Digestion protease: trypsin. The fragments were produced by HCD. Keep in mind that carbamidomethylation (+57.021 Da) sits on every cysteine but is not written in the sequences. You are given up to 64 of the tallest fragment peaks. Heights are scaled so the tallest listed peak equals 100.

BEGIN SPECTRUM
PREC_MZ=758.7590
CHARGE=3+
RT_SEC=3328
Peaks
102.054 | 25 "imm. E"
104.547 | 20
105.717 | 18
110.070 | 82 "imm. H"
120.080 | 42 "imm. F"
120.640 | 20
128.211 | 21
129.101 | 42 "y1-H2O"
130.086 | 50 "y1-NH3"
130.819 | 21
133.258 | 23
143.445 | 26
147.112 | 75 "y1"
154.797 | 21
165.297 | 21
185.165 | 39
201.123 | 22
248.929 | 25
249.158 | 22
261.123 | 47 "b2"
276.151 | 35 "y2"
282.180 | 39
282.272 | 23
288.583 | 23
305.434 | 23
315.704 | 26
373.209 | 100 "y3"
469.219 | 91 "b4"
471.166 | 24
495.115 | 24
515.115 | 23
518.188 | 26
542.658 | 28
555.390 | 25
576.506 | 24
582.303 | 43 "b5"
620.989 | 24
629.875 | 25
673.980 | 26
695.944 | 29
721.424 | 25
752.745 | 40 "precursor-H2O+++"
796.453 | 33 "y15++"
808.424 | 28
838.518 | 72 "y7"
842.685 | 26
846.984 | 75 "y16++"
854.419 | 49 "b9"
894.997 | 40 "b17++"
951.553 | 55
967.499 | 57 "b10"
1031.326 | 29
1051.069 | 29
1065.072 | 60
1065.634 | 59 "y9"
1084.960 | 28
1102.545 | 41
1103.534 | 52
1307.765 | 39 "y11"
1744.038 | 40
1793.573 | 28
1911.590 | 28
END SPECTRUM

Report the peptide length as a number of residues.
It contains 21 residues.

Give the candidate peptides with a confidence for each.
[Acetyl]-AFAHITGGGLLENIPRVLPEK
Confidence in the match: almost certain

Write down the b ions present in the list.
b2, b4, b5, b9, b10 and b17.

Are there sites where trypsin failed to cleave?
1 found, after R16.

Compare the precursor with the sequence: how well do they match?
+0.9 ppm, based on a calculated m/z of 758.7583.

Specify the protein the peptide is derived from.
Trifunctional purine biosynthetic protein adenosine-3 (GART, P22102), residues 677 to 697.